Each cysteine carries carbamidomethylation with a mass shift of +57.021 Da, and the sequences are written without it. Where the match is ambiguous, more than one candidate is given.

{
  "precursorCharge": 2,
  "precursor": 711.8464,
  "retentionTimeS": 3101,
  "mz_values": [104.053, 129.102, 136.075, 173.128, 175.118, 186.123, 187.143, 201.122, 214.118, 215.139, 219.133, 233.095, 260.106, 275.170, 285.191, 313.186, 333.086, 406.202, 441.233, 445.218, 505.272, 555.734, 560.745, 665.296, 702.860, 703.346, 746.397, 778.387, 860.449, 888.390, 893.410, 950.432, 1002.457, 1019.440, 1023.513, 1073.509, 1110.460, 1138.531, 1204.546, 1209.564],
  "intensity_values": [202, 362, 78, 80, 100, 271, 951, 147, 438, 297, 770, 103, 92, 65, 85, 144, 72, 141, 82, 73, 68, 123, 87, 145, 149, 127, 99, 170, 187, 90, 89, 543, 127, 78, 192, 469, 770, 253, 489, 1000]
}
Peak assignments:
immonium M	104.053
b2	186.123
y2-18	201.122
y2	219.133
internal PTLE	441.233
b11	1073.509
b12	1204.546
Matches:
1. GKPTLESSSDAMTV [0.80]
Measured neutral mass: 1421.678 Da

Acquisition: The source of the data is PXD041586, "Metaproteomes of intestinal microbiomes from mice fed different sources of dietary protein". The enzyme used for digestion was trypsin. Acquisition details: instrument Q Exactive HF, fragmentation HCD.